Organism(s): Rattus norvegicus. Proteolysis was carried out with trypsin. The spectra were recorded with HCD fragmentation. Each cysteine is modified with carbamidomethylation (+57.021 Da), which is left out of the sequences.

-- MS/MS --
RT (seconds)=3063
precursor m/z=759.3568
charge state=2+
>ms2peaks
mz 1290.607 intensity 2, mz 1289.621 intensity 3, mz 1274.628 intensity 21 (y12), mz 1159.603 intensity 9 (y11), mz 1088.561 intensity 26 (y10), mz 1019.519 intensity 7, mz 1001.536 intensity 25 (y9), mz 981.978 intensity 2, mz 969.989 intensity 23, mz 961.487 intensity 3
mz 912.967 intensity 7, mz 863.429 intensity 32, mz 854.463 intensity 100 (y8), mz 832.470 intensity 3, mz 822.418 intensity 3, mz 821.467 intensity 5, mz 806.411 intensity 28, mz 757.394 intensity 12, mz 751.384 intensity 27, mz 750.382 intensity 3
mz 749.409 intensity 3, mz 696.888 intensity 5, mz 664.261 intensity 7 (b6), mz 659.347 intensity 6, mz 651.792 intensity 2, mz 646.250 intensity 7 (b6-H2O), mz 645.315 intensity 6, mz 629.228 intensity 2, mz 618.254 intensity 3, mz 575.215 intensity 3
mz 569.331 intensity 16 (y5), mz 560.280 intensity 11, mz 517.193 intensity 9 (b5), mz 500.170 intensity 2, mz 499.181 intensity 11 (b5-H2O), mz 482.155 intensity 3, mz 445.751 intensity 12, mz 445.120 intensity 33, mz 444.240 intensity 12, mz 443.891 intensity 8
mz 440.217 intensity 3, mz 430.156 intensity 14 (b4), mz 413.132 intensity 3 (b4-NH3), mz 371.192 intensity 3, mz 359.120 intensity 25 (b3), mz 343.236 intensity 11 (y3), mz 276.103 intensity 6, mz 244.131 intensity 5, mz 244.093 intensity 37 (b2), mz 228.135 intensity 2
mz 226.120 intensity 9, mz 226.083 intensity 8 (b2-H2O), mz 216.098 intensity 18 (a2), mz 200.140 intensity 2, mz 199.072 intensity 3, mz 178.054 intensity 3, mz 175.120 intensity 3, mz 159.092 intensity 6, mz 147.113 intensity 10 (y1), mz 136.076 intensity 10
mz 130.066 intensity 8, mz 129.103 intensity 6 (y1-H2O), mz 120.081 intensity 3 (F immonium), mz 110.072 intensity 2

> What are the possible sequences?
NEDASFPSTPEPVK, confident, 99%